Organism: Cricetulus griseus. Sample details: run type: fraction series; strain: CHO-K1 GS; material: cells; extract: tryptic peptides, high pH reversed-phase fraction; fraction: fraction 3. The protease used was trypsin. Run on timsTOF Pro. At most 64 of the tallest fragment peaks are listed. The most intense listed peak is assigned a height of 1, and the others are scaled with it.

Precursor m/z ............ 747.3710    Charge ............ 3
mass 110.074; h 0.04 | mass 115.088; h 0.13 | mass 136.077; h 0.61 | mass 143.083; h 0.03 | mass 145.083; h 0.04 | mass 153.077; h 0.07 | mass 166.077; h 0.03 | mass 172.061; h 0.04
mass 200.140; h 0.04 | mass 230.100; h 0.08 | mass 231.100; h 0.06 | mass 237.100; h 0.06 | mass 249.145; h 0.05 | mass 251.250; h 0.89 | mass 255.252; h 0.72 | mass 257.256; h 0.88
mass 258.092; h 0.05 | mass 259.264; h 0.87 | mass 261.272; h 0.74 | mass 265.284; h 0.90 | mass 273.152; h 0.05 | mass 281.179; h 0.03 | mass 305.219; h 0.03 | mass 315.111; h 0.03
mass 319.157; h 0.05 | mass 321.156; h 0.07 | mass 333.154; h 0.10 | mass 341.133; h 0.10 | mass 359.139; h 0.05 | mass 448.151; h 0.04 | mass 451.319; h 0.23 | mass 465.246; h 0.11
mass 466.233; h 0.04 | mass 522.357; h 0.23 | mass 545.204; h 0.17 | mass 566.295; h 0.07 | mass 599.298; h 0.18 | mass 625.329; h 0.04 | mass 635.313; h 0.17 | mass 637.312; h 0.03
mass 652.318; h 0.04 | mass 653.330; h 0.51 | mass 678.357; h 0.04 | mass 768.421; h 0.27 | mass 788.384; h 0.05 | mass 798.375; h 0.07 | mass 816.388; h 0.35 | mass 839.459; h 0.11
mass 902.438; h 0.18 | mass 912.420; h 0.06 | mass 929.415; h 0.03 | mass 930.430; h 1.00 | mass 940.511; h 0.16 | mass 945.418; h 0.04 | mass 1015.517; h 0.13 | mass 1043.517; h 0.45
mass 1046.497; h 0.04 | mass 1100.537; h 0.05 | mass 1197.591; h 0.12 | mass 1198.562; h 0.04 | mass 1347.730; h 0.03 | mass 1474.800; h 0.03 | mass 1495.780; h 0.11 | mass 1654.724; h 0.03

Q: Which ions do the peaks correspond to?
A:
- 451.319: y1 +K(+304.21)
- 522.357: y2 +A
- 768.421: y4 +DM
- 839.459: y5 +A
- 940.511: y6 +T
- 1100.537: y7 +C(+57.02)
- 1197.591: y8 +P
- 599.298: y8 2+
- 465.246: b1 +(+304.21)-C(+57.02)
- 566.295: b2 +T
- 653.330: b3 +S
- 816.388: b4 +Y
- 930.430: b5 +N
- 1043.517: b6 +I
- 635.313: b3-H2O
- 798.375: b4-H2O
- 912.420: b5-H2O
- 625.329: a3
- 902.438: a5
- 1015.517: a6
- 359.139: internal-PC(+57.02)T
- 448.151: internal-C(+57.02)TAD
- 545.204: internal-PC(+57.02)TAD
- 136.077: Imm-Y

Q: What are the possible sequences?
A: (+304.21)-C(+57.02)TSYNIPC(+57.02)TADMAK(+304.21) (confidence 99%)